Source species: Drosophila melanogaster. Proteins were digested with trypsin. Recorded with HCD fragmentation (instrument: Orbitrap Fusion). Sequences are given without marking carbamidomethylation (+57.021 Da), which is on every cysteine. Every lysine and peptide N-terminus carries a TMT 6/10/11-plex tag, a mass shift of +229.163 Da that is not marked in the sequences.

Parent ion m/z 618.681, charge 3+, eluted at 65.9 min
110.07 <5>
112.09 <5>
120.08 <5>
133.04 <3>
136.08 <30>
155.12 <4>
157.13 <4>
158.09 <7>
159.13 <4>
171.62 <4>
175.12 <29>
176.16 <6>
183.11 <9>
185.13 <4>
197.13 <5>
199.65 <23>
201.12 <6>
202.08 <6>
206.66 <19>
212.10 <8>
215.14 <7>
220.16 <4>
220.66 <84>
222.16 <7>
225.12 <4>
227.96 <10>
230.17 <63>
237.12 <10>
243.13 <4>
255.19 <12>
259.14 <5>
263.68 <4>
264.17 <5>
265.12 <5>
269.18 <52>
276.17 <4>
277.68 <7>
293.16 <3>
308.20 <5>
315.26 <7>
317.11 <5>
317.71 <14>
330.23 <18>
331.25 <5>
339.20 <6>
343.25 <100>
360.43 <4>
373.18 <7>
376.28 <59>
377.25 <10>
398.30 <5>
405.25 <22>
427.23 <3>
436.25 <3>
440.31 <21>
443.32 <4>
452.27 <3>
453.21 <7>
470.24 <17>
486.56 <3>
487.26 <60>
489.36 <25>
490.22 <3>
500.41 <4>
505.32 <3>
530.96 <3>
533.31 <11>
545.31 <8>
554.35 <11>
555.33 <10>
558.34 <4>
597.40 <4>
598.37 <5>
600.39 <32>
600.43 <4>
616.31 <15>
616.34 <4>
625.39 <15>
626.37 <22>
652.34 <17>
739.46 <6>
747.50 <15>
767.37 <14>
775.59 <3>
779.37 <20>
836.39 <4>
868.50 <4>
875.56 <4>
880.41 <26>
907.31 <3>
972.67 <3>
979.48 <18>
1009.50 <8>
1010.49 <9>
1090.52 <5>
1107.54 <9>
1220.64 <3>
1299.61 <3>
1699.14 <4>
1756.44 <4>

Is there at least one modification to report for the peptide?
Modifications to report: none.

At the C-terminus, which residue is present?
It is arginine (R).

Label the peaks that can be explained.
{"imm R-NH3": 112.09, "imm Y": 136.08, "y1-NH3": 158.09, "y1": 175.12, "tag ion": 230.17, "y2-NH3": 259.14, "y2": 276.17, "int. PPL": 308.20, "a1": 315.26, "int. PLQ": 339.20, "b1": 343.25, "y3-NH3": 373.18, "int. PPPL": 405.25, "int. PPLQ": 436.25, "b2": 440.31, "y4-NH3": 470.24, "y4": 487.26, "int. PPPLQ": 533.31, "y5": 616.31, "b5": 747.50, "y6": 779.37, "b6": 875.56, "y8": 979.48, "y9-NH3": 1090.52, "y9": 1107.54}

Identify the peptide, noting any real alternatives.
- IPPPLQVTYEPNTR (prob. 99%)